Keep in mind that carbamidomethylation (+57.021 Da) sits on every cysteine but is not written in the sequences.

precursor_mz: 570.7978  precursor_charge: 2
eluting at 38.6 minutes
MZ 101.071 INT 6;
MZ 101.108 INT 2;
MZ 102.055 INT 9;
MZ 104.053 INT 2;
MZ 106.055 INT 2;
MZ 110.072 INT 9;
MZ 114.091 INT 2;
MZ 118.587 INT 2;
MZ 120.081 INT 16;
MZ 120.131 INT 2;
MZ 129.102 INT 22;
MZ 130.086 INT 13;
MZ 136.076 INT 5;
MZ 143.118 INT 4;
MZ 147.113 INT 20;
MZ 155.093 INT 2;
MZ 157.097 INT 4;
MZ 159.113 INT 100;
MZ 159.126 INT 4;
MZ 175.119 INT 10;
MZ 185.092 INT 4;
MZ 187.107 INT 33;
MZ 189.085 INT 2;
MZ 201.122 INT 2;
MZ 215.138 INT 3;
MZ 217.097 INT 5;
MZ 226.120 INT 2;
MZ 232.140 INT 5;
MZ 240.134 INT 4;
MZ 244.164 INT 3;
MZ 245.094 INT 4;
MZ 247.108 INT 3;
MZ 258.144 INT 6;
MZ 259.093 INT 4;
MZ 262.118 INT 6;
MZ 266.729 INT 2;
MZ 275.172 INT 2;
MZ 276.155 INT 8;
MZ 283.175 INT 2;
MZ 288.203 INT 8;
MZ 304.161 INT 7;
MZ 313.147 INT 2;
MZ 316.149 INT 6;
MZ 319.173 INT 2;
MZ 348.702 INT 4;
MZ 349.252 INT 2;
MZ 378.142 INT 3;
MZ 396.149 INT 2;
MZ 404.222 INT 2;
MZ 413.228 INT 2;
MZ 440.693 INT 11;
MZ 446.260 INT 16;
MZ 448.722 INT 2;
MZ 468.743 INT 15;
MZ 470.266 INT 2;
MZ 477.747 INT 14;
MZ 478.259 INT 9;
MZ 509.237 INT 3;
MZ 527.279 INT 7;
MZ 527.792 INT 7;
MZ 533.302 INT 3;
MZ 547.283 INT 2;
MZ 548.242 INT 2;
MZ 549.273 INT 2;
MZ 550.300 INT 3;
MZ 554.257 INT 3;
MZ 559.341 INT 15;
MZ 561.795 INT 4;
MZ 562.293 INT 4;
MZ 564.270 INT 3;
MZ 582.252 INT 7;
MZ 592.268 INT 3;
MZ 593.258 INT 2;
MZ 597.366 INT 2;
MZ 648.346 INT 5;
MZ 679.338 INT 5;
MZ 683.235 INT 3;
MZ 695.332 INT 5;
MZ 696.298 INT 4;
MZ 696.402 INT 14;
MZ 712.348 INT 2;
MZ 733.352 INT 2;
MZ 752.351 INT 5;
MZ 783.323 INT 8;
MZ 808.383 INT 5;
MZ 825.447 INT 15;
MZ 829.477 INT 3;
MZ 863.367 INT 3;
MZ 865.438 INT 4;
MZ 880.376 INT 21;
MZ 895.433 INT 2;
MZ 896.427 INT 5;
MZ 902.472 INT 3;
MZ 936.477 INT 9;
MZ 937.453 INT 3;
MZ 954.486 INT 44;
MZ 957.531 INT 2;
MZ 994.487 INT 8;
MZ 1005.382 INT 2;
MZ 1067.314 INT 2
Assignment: SVEEHLGLEK [very strong, 99%]
Modified residues: none; Share of listed intensity explained: 62%; Bond coverage: 9 of 9; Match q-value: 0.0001; Stretches of unproven order: none
Annotation:
ion	m/z
y1	147.113
y2	276.155
y4	446.260
y5	559.341
y6	696.402
y6(2+)	348.702
y7	825.447
y7(2+)	413.228
y8	954.486
y8(2+)	477.747
y9(2+)	527.279
b2	187.107
b3	316.149
b5	582.252
b6	695.332
b7	752.351
b8	865.438
b9	994.487
y1-H2O	129.102
y1-NH3	130.086
y2-H2O	258.144
y7-H2O(2+)	404.222
y8-H2O	936.477
y8-NH3	937.453
y8-H2O(2+)	468.743
a2	159.113
a5	554.257
precursor-H2O(2+)	561.795
precursor-NH3(2+)	562.293
EE internal	259.093
EEH-H2O internal	378.142
EEH internal	396.149
EEHL internal	509.237
K immonium	101.108
E immonium	102.055
H immonium	110.072

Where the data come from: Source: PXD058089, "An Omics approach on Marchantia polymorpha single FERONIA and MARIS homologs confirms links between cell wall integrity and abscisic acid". Origin (species): Marchantia polymorpha. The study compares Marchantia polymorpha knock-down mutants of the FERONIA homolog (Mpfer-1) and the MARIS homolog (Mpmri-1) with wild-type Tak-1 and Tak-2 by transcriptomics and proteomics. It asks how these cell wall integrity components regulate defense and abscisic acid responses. Sample details: run type: fraction series; material: thallus with rhizoids; pooled conditions: Tak-1, Tak-2, Mpfer-1, Mpmri-1; extract: strong cation exchange fractionation; fraction: SCX fraction 7. Digest: trypsin. Instrument = Q Exactive Plus; fragmentation = HCD.